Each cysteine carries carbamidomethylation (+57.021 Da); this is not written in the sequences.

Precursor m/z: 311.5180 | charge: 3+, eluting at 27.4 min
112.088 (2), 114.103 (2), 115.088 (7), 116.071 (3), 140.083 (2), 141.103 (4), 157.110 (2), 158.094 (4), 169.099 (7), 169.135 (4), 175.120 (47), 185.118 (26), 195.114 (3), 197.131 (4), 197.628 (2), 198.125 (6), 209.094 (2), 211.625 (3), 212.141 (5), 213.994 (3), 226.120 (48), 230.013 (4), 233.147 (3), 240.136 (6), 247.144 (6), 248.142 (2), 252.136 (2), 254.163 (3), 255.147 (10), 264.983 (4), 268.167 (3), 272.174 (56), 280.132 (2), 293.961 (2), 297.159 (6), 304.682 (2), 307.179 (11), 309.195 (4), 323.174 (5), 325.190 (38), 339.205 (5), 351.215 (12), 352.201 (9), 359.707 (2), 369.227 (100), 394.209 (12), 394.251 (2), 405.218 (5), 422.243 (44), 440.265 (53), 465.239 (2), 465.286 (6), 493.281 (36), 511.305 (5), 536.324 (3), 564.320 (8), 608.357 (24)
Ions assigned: 112.088: Imm-R-NH3 | 141.103: int PA-CO | 157.110: y1-H2O | 158.094: y1-NH3 | 169.099: int PA | 169.135: a2 | 175.120: y1 | 185.118: y3^2 | 195.114: int PP | 197.131: b2 | 198.125: int PQ-CO | 226.120: int PQ | 240.136: int PAA | 254.163: y2-H2O | 255.147: y2-NH3 | 272.174: y2 | 297.159: int QPA | 304.682: y6^2 | 307.179: b3-H2O | 323.174: int PQP | 325.190: b3 | 351.215: y3-H2O | 352.201: y3-NH3 | 369.227: y3 | 394.209: int PQPA | 394.251: a4 | 405.218: b4-NH3 | 422.243: b4 | 440.265: y4 | 465.286: a5 | 493.281: b5 | 511.305: y5 | 536.324: a6 | 564.320: b6 | 608.357: y6
Ranked matches:
1) VPQPAAPPR	0.98
Molecular formula: C42H69N13O11; Monoisotopic mass: 931.5240 Da; Explained intensity: 90%; Bond coverage: 7 of 8; Protein match: Myocyte-specific enhancer factor 2B (MEF2B, Q02080); Residues: 266-274; Organism: Homo sapiens; Order not shown by the fragments: V1-P2

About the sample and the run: The sample under study is from Homo sapiens. Enzyme: trypsin. The peptide ions were fragmented by HCD.